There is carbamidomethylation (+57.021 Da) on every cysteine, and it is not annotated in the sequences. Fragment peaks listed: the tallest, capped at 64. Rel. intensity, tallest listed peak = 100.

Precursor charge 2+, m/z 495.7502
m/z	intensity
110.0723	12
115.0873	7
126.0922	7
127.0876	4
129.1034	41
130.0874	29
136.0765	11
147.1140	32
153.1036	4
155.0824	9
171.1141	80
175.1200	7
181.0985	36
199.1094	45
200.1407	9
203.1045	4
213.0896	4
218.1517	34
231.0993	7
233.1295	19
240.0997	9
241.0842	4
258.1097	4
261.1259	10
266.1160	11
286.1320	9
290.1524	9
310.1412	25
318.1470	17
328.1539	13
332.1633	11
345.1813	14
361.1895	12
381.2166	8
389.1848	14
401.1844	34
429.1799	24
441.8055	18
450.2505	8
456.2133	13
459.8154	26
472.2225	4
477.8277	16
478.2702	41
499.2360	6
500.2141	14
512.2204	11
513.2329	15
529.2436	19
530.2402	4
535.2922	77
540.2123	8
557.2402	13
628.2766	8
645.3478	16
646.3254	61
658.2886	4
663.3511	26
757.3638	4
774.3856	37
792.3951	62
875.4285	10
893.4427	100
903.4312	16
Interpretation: PTEQGPYAK [99%]
Elemental formula: C44H67N11O15 | Matched intensity: 72% | Protein: Chloride channel CLIC-like protein 1 (CLCC1, Q96S66)
Ions assigned: 147.1140 (y1), 218.1517 (y2), 381.2166 (y3), 478.2702 (y4), 535.2922 (y5), 663.3511 (y6), 792.3951 (y7), 893.4427 (y8), 199.1094 (b2), 328.1539 (b3), 456.2133 (b4), 513.2329 (b5), 129.1034 (y1-18), 130.0874 (y1-17), 200.1407 (y2-18), 646.3254 (y6-17), 774.3856 (y7-18), 875.4285 (y8-18), 181.0985 (b2-18), 310.1412 (b3-18), 171.1141 (a2), 127.0876 (int(GP-28)), 155.0824 (int(GP)), 203.1045 (int(TE-28)), 213.0896 (int(TE-18)), 231.0993 (int(TE)), 233.1295 (int(PY-28)), 240.0997 (int(EQ-18)), 258.1097 (int(EQ)), 261.1259 (int(PY)), 318.1470 (int(GPY)), 332.1633 (int(PYA)), 389.1848 (int(GPYA)), 136.0765 (imm(Y))

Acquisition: The sample material stems from Homo sapiens. Fragmentation was carried out by HCD.